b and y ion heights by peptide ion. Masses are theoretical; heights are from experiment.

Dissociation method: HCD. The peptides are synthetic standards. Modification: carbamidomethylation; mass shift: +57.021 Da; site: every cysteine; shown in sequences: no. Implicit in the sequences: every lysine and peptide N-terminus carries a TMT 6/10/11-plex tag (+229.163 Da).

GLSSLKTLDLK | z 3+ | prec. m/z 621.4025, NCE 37
287.1917 100 b1+
376.2757 200 y1+
400.2757 110 b2+
487.3078 70 b3+
489.3598 739 y2+
522.8445 210 b6++
573.3683 160 b7++
574.3398 80 b4+
588.3918 90 y6++
604.3867 170 y3+
629.9104 100 b8++
644.9338 50 y7++
687.4238 999 b5+
688.4499 150 y8++
717.4708 100 y4+
731.9659 140 y9++
743.9659 90 b10++
788.5079 40 y10++
818.5185 140 y5+
1145.7294 10 b7+
1175.7764 10 y6+
1373.8405 20 b9+

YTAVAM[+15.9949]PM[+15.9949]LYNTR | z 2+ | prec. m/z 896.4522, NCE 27
393.2336 666 b1+
494.2812 333 b2+
565.3184 666 b3+
664.3867 999 b4+
735.4238 666 b5+
910.4451 333 y7+

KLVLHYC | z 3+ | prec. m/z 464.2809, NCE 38
179.0485 480 y1+
294.2177 60 b1++
342.1118 180 y2+
350.7597 270 b2++
400.2939 999 b3++
456.8360 869 b4++
479.1707 20 y3+
525.3654 120 b5++
587.4281 30 b1+
700.5121 30 b2+
799.5806 70 b3+
912.6647 60 b4+

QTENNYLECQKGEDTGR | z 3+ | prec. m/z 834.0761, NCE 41
175.1190 320 y1+
232.1404 80 y2+
333.1881 999 y3+
358.2288 390 b1+
448.2150 130 y4+
459.2765 160 b2+
496.2721 20 y7++
588.3190 250 b3+
634.2791 170 y6+
640.3168 70 y9++
702.3620 280 b4+
704.8380 20 y10++
761.3801 10 y11++
816.4049 460 b5+
842.9117 20 y12++
899.9332 10 y13++
956.9547 10 y14++
979.4683 170 b6+
991.5370 40 y7+
1071.9998 20 y16++
1084.5201 30 b14++
1092.5522 60 b7+
1119.5956 20 y8+
1163.5547 50 b16++
1221.5948 50 b8+
1279.6262 60 y9+
1408.6688 50 y10+
1509.6841 20 b10+
1521.7529 40 y11+
1684.8162 10 y12+

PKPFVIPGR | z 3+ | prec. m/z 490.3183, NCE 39
175.1190 589 y1+
232.1404 30 y2+
327.2230 10 b1+
329.1932 500 y3+
342.7441 799 b2++
391.2704 30 b3++
393.2371 10 y7++
442.2773 180 y4+
464.8047 629 b4++
514.3389 999 b5++
541.3456 110 y5+
570.8809 400 b6++
571.8660 150 y8++
619.4073 20 b7++
647.9180 130 b8++
684.4809 30 b2+
688.4141 80 y6+
785.4669 549 y7+
928.6021 20 b4+
1027.6704 30 b5+
1142.7247 10 y8+

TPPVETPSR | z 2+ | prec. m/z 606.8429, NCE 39
175.1190 300 y1+
331.2179 849 b1+
359.2037 90 y3+
393.2112 90 y7++
441.7376 210 y8++
460.2514 300 y4+
589.2940 100 y5+
624.3918 100 b4+
688.3624 70 y6+
753.4344 220 b5+
785.4152 230 y7+
854.4821 120 b6+
882.4680 999 y8+

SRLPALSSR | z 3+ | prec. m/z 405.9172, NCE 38
175.1190 395 y1+
237.1553 999 b2++
262.1510 77 y2+
293.6974 55 b3++
315.6821 165 y6++
317.2022 99 b1+
342.2237 44 b4++
349.1830 395 y3+
377.7423 230 b5++
434.2843 176 b6++
450.2747 22 y8++
462.2671 483 y4+
473.3033 33 b2+
477.8003 165 b7++
521.3163 132 b8++
533.3042 461 y5+
630.3569 560 y6+
683.4402 11 b4+
743.4410 88 y7+
754.4773 22 b5+

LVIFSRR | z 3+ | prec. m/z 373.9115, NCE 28
166.1137 20 y2++
175.1190 450 y1+
209.6297 60 y3++
283.1639 120 y4++
331.2201 20 y2+
339.7059 70 y5++
343.2543 340 b1+
389.2401 180 y6++
418.2521 160 y3+
442.3227 999 b2+
473.3078 280 b6++
555.4067 340 b3+
565.3205 130 y4+
678.4045 20 y5+
702.4752 30 b4+
777.4730 10 y6+
789.5072 20 b5+

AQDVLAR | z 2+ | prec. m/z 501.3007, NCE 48
175.1190 519 y1+
246.1561 60 y2+
301.2073 140 b1+
359.2401 50 y3+
429.2659 140 b2+
458.3085 290 y4+
544.2928 999 b3+
573.3355 30 y5+
643.3613 190 b4+
701.3940 20 y6+
756.4453 40 b5+

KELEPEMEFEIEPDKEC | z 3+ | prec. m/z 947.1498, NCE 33
179.0485 60 y1+
294.2177 10 b1++
308.0911 10 y2+
358.7390 110 b2++
415.2810 100 b3++
439.2180 280 y5++
479.8023 509 b4++
528.3287 90 b5++
587.4281 50 b1+
592.8500 519 b6++
658.3702 310 b7++
665.3490 300 y3+
716.4707 50 b2+
722.8915 909 b8++
780.3759 80 y4+
796.4257 400 b9++
829.5547 60 b3+
860.9470 929 b10++
877.4287 999 y5+
917.4891 150 b11++
958.5974 280 b4+
982.0104 150 b12++
1006.4713 290 y6+
1119.5553 180 y7+
1184.6927 50 b6+
1248.5979 90 y8+
1315.7332 30 b7+
1395.6664 60 y9+
1444.7758 40 b8+
1524.7090 20 y10+
1720.8868 20 b10+

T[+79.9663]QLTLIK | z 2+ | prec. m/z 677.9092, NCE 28
376.2757 859 y1+
411.1842 999 b1+
489.3598 470 y2+
539.2428 180 b2+
602.4438 360 y3+
652.3268 360 b3+
703.4915 669 y4+
816.5756 330 y5+
866.4586 120 b5+
944.6342 689 y6+
979.5427 250 b6+

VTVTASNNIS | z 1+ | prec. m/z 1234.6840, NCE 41
329.2386 839 b1+
430.2863 999 b2+
529.3547 490 b3+
630.4024 480 b4+
701.4395 170 b5+
788.4716 100 b6+
902.5145 60 b7+
1016.5574 40 b8+

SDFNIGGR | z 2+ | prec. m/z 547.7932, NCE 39
175.1190 509 y1+
232.1404 80 y2+
289.1619 130 y3+
317.2022 120 b1+
402.2459 100 y4+
432.2292 999 b2+
516.2889 120 y5+
579.2976 320 b3+
663.3573 909 y6+
693.3405 879 b4+
806.4246 100 b5+
863.4460 110 b6+
920.4675 140 b7+